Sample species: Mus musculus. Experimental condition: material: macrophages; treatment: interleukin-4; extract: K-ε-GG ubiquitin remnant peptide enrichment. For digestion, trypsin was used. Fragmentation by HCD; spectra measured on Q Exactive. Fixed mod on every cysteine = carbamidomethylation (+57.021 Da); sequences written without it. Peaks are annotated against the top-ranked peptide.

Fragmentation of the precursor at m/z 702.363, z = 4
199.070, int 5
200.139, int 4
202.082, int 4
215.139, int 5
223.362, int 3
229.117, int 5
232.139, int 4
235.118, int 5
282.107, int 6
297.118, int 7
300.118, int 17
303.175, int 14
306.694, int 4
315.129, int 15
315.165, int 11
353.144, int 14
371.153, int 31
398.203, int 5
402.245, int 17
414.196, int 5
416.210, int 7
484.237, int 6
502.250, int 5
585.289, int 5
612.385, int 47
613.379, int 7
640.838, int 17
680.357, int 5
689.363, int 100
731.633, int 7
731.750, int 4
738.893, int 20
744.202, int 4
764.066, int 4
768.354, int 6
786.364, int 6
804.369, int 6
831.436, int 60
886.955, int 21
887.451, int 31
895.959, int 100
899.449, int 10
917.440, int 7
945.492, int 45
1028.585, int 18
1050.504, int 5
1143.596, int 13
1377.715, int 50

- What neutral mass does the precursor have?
  Multiplying (m/z − 1.00728) by 4 gives a neutral mass of 2805.423 Da.

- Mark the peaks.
  y2 +GR (232.14), y3 +A (303.18), y4 +V (402.25), y6 +PL (612.39), y6(2+) (306.69), y9 +SSK[+114.0429] (1028.59), y10 +D (1143.60), y11(2+) +H (640.84), y12 +P (1377.72), y12(2+) (689.36), y13(2+) +V (738.89), y15(2+) +GQ (831.44), y16(2+) +E (895.96), y17(2+) +V (945.49), b5 (502.25), b8 +TSN (804.37), y12-18(2+) (680.36), y16-18(2+) (886.96), y16-17(2+) (887.45), b2-18 (199.07), b3-18 (300.12), b4-18 (371.15), b5-18 (484.24), b6-18 (585.29), b8-18 (786.36), b9-18 (899.45), int. SN (202.08), int. LT (215.14), int. VE (229.12), int. PH (235.12), int. EGQ-18 (297.12), int. EGQ (315.13), int. SNL (315.17), int. VEGQ (414.20), int. LTSN (416.21)

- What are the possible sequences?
  - ESTALTSNLVEGQVPHDSSK[+114.0429]PLVAGR: 99%

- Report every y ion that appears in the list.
  y2, y3, y4, y6, y9, y10, y11, y12, y13, y15, y16 and y17.

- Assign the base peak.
  At m/z 895.959 the ion is y16(2+), which denotes the last 16 residues (EGQVPHDSSKPLVAGR), charge 2+.

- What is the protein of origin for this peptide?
  Probable helicase senataxin (Setx, A2AKX3), residues 921 to 946.

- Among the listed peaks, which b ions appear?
  b5 and b8.